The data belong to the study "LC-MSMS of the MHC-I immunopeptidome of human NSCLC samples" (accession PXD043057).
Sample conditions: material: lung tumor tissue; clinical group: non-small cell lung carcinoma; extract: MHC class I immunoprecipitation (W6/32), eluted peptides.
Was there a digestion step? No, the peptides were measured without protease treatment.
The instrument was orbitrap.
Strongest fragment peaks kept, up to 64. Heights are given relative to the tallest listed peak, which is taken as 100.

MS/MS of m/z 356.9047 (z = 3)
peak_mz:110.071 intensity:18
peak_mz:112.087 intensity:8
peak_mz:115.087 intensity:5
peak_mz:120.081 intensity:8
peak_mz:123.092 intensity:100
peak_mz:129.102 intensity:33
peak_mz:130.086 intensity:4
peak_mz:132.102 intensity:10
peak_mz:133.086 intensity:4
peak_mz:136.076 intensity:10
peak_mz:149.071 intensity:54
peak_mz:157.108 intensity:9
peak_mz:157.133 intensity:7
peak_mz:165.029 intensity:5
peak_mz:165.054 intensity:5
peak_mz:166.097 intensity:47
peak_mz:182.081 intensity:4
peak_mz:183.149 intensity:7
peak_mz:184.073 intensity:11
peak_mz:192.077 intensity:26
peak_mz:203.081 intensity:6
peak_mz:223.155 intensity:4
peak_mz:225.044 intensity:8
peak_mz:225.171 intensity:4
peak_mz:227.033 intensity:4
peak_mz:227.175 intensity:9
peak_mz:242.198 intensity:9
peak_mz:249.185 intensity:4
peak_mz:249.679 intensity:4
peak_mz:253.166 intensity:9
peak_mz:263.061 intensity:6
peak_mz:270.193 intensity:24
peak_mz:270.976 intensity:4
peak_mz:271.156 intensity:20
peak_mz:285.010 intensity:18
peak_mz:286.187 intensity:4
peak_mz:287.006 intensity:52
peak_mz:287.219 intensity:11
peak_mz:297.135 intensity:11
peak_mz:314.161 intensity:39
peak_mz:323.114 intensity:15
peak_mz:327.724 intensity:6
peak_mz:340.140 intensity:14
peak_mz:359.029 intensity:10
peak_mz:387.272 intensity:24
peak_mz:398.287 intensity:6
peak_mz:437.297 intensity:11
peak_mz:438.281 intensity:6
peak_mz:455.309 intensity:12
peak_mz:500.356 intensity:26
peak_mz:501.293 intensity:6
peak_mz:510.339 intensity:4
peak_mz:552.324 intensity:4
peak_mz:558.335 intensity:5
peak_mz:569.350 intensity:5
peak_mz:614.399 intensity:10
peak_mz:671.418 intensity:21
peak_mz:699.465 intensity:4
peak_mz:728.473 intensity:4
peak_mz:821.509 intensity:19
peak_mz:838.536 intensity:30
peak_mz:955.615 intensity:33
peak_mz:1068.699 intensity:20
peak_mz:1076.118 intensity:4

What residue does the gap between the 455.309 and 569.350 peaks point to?
Here the gap is 114.041, a match for asparagine (N) with its residue mass of 114.043.

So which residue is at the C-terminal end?
Leucine or isoleucine, L/I.

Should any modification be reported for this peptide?
No, none to report.

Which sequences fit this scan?
RLKGNIRVI (99%)

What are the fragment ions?
132.10 y1 +I
387.27 y3 +RV
500.36 y4 +I
614.40 y5 +N
671.42 y6 +G
270.19 b2 +RL
398.29 b3 +K
455.31 b4 +G
569.35 b5 +N
838.54 b7 +IR
253.17 b2-NH3
437.30 b4-H2O
438.28 b4-NH3
552.32 b5-NH3
821.51 b7-NH3
242.20 a2
1068.70 prec
112.09 R-NH3 immonium

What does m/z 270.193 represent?
The identity of the m/z 270.193 peak is b2: the first 2 residues (RL), charge 1+.